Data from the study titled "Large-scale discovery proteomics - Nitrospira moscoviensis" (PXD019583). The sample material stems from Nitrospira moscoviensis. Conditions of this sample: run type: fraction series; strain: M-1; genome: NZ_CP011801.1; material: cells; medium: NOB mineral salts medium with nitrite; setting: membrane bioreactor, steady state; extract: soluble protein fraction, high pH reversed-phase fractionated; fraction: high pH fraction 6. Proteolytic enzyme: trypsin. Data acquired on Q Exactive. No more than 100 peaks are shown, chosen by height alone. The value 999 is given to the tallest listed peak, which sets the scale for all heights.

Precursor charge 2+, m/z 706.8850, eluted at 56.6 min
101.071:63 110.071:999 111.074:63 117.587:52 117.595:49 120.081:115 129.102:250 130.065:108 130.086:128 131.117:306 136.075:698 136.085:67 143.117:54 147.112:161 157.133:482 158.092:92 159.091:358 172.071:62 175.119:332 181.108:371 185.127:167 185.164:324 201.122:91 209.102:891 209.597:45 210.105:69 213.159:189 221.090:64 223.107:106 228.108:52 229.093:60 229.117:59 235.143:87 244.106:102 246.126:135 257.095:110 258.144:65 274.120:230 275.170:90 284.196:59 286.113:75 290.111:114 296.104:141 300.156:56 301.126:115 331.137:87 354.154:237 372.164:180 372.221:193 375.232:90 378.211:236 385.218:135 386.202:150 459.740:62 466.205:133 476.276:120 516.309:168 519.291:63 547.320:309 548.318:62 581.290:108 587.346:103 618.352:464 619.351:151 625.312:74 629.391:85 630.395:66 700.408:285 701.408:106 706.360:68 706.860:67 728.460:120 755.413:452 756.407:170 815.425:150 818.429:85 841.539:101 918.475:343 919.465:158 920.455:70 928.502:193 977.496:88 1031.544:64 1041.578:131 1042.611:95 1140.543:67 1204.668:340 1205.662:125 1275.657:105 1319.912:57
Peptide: HAYLLDGQNLLR - 0.90
Formula: C63H101N19O18; Calculated mass: 1411.7572 Da; Matched intensity: 35%; Bonds covered: 6 of 11; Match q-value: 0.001; Neutral mass: 1411.755 Da; Order not fixed by the main ion series: H1-A2, G7-L11
What each peak is:
101.071: immonium Q
110.071: immonium H
111.074: immonium H+i
136.075: immonium Y
158.092: y_1-NH3
175.119: y_1
181.108: a_2
209.102: b_2
210.105: b_2+i
354.154: b_3-H2O
372.164: b_3
700.408: y_6
701.408: y_6+i
815.425: y_7
928.502: y_8
1204.668: y_10
1205.662: y_10+i